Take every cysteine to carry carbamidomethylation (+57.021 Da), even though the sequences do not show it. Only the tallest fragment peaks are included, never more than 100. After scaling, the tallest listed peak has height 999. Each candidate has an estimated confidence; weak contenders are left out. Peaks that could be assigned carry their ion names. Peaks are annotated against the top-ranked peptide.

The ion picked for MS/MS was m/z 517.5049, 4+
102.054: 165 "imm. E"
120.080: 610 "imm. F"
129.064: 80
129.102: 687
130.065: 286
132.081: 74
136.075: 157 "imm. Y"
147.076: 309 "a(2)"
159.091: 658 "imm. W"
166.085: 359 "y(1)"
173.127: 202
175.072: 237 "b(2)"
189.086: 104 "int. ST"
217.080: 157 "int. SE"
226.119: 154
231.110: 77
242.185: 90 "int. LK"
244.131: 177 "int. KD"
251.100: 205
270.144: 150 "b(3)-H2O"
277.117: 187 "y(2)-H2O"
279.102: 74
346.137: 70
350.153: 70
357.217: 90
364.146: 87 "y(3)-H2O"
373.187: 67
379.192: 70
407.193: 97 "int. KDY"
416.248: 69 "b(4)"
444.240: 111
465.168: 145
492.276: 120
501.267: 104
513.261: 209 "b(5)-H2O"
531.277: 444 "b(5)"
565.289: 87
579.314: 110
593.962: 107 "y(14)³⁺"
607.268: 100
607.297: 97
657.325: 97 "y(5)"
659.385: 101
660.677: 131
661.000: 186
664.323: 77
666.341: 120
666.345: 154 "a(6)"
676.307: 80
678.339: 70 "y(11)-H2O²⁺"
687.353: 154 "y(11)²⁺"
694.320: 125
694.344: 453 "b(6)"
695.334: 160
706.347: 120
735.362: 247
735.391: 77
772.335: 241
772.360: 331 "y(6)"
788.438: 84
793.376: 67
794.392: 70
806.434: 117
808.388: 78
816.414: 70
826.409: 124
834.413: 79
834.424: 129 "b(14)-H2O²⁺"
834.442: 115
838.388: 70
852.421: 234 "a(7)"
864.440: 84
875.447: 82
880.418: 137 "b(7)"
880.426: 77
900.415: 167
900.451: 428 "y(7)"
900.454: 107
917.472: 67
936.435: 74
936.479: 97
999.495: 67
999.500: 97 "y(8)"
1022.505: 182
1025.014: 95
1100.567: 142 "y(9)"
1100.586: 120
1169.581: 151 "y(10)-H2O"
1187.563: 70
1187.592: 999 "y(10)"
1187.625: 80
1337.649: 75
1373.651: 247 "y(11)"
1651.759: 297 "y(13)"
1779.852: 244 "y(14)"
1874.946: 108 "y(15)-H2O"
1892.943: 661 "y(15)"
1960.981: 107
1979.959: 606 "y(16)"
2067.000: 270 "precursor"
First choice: SSLKDYWSTVKDKFSEF [very strong, 99%]
Mass error: -4.4 ppm; Intensity explained: 59%; Protein match: Apolipoprotein C-III (APOC3, P02656)

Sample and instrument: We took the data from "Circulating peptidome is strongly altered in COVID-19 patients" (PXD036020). Taxonomy: Homo sapiens. Sample conditions: material: citrate plasma; extract: peptides (anion exchange enrichment, C18 SPE); clinical group: SARS-CoV-2 negative control. The peptides were not produced by a protease digestion step. Mass spectrometer used: Q Exactive Plus.